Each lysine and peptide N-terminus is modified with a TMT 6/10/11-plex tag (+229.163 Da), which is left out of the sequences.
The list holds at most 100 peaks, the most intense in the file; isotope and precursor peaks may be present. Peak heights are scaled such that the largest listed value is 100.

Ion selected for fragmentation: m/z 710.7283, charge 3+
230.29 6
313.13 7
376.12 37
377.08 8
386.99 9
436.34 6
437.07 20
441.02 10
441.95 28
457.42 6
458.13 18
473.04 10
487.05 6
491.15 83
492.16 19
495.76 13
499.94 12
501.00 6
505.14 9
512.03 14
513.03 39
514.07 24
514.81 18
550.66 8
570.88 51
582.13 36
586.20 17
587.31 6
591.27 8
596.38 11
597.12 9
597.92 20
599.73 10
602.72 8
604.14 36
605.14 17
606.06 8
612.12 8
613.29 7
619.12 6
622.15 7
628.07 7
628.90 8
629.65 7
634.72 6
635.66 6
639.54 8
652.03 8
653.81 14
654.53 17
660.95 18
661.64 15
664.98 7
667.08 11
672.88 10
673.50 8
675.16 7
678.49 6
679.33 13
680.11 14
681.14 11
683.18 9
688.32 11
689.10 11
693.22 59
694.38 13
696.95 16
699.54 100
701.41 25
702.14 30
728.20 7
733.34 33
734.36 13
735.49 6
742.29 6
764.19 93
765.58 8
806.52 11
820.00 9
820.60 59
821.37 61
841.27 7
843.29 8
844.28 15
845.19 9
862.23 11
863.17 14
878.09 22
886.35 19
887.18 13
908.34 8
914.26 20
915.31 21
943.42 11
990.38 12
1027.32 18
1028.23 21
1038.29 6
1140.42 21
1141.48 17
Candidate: ANEEGLALLQEEIDK (confidence 99%)
Modifications: only the fixed ones | Chemical formula: C87[13C]8H158N20[15N]2O32 | Calculated mass: 2129.1622 Da | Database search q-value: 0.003 | Observed mass: 2129.163 Da
Matched peaks: 376.12 is y(1)+; 377.08 is y(1)+ M+1; 491.15 is y(2)+; 492.16 is y(2)+ M+1; 495.76 is y(6)++; 570.88 is b(9)++; 586.20 is y(3)-H2O+; 587.31 is y(3)-H2O+ M+1; 604.14 is y(3)+; 605.14 is y(3)+ M+1; 634.72 is b(10)++; 699.54 is b(11)++; 733.34 is y(4)+; 734.36 is y(4)+ M+1; 764.19 is b(12)++; 820.60 is b(13)++; 843.29 is b(6)+; 844.28 is y(5)-H2O+; 845.19 is y(5)-H2O+ M+1; 862.23 is y(5)+; 878.09 is b(14)++; 914.26 is b(7)+; 915.31 is y(14)++; 990.38 is y(6)+; 1027.32 is b(8)+; 1140.42 is b(9)+; 1141.48 is b(9)+ M+1

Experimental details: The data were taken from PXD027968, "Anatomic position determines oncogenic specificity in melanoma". The sample was sourced from Homo sapiens. Digested with trypsin. Instrument and fragmentation method: Orbitrap Fusion Lumos, CID. Fragments were measured at unit resolution, so match them within 0.5 m/z.